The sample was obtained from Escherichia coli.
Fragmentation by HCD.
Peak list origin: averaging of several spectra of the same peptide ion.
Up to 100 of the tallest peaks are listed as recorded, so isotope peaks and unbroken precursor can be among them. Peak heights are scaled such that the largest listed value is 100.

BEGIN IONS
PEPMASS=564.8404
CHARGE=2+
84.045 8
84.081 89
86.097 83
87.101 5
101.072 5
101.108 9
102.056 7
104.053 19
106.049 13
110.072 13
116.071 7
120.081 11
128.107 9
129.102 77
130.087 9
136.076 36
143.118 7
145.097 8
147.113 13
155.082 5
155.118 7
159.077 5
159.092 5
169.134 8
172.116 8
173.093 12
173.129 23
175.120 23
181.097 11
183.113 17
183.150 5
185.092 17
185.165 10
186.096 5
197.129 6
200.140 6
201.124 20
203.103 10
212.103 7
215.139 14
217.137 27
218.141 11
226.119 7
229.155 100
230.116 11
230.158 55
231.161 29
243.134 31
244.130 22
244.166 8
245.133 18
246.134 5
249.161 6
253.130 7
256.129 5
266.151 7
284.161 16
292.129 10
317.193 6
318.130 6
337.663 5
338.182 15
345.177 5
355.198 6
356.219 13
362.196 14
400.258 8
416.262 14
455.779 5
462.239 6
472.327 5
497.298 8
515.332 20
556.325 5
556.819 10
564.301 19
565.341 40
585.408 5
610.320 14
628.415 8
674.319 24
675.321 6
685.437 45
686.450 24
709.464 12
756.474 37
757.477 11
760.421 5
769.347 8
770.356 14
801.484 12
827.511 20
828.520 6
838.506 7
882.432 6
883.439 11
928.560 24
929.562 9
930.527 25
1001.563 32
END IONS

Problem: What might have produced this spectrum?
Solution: VTTAAGLVVAAR
Probability correct: 99%

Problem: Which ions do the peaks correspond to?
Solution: 175.120 y1, 317.193 y3, 416.262 y4, 515.332 y5, 628.415 y6, 685.437 y7, 756.474 y8, 827.511 y9, 928.560 y10, 201.124 b2, 455.779 y10-H2O++, 183.113 b2-H2O, 284.161 b3-H2O, 355.198 b4-H2O, 173.129 a2, 556.325 prec-NH3++, 226.119 int TAA-H2O, 244.130 int TAA, 345.177 int TTAA, 86.097 imm L/I, 87.101 imm L/I isotope, 686.450 y7 isotope, 757.477 y8 isotope, 828.520 y9 isotope, 929.562 y10 isotope

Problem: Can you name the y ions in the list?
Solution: y1, y3, y4, y5, y6, y7, y8, y9 and y10.

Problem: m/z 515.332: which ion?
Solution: Ion: y5. m/z: 515.332. Corresponds to the last 5 residues (VVAAR), charge 1+.

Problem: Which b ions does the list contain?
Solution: b2.